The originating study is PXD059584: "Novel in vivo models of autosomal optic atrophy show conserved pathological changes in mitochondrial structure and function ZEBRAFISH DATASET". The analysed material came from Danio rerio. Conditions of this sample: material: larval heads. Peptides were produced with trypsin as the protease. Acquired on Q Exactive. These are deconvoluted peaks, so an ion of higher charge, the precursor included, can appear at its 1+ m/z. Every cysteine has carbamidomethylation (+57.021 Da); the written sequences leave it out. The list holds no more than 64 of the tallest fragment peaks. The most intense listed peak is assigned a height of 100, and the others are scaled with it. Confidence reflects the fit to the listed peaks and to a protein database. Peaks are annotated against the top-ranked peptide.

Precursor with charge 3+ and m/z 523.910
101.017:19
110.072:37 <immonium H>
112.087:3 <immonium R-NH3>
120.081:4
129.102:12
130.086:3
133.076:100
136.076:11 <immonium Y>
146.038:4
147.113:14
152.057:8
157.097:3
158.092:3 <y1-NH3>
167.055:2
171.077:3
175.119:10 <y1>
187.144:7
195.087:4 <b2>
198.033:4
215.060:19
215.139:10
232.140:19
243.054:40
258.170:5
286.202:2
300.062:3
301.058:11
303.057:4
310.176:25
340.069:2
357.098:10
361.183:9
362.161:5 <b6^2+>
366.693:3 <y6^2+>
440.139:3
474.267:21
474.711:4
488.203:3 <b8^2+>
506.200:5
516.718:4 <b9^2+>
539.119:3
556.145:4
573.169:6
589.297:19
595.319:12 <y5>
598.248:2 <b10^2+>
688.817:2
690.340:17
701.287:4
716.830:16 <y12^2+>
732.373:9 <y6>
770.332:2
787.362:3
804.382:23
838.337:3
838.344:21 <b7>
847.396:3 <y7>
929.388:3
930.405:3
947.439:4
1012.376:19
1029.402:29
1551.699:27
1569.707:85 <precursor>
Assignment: HGERQDDHGYISR
Conf.: near certain
Alternative assignments: none found
PTMs: none | Calculated monoisotopic mass: 1568.7080 Da | Bonds covered: 8 of 12 | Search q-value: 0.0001 | Protein: Alpha-crystallin A chain isoform X1 (cryaa, A0AC58J9L9) | Organism: Danio rerio